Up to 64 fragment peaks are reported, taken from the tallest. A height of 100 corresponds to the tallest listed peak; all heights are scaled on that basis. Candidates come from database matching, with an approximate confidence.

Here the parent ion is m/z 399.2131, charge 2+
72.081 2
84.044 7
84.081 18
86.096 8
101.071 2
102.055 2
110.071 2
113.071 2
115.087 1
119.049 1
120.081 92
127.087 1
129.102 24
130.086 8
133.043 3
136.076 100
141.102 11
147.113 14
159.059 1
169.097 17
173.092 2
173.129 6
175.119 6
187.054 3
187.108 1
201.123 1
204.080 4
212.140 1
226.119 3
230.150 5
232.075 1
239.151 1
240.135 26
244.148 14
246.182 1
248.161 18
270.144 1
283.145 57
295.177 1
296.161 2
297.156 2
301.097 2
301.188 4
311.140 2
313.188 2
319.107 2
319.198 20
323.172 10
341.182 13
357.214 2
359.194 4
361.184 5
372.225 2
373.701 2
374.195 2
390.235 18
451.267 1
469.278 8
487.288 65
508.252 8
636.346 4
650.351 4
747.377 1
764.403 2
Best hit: FYPAATK
P(correct): 0.99
Mass error: -0.4 ppm | Backbone bonds with an ion: 6 of 6 | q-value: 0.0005 | Neutral mass: 796.412 Da
Fragment assignments: Imm-K-NH3 at 84.081 | Imm-F at 120.081 | y1-H2O at 129.102 | y1-NH3 at 130.086 | Imm-Y at 136.076 | int PA-CO at 141.102 | y1 at 147.113 | int PA at 169.097 | int AT at 173.092 | y4-NH3^2+ at 187.108 | y2-H2O at 230.150 | int PAA at 240.135 | y5^2+ at 244.148 | y2 at 248.161 | a2 at 283.145 | y3-H2O at 301.188 | b2 at 311.140 | y3 at 319.198 | int PAAT at 341.182 | y4-H2O at 372.225 | y4 at 390.235 | y5-H2O at 469.278 | y5 at 487.288 | y6 at 650.351

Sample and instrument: Sampled organism(s): Lathyrus oleraceus. Conditions of this sample: material: chloroplast membrane fraction; extract: sucrose gradient membrane fraction, in-gel tryptic digest. The peptides result from digestion with trypsin. The spectra were recorded on Orbitrap Eclipse.